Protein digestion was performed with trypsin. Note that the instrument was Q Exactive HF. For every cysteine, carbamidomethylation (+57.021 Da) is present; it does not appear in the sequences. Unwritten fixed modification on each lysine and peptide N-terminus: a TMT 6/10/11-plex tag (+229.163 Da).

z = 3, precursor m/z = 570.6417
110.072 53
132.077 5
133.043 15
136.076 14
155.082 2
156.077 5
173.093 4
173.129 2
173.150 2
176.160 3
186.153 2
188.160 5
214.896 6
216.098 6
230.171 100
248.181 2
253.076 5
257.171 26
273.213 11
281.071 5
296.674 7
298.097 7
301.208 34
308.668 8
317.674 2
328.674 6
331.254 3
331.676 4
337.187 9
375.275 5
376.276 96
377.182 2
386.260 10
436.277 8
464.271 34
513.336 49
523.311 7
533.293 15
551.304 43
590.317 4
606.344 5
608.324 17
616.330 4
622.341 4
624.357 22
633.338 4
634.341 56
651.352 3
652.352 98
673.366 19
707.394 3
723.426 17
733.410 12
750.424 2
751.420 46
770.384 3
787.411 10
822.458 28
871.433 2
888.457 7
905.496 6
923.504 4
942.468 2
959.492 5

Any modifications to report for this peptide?
The answer is no.

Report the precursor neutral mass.
Result 1708.903 Da; calc: (m/z − 1.00728) × 3.

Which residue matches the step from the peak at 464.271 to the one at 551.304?
Gap: 87.033 | Match: serine (S) | Residue mass: 87.032

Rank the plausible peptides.
AYSTVATNCHK
Reliability: confident

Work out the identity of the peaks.
* 110.072 = immonium H
* 133.043 = immonium C(cam)
* 136.076 = immonium Y
* 155.082 = int AT-18
* 173.093 = int AT
* 216.098 = int TN
* 230.171 = tag ion
* 257.171 = y2^2
* 273.213 = a1
* 298.097 = int CH
* 301.208 = b1
* 328.674 = y3-17^2
* 337.187 = y3^2
* 376.276 = y1
* 436.277 = a2
* 464.271 = b2
* 513.336 = y2
* 523.311 = a3
* 533.293 = b3-18
* 551.304 = b3
* 624.357 = a4
* 634.341 = b4-18
* 652.352 = b4
* 673.366 = y3
* 723.426 = a5
* 733.410 = b5-18
* 751.420 = b5
* 770.384 = y4-17
* 787.411 = y4
* 822.458 = b6
* 871.433 = y5-17
* 888.457 = y5
* 905.496 = b7-18
* 923.504 = b7
* 942.468 = y6-17
* 959.492 = y6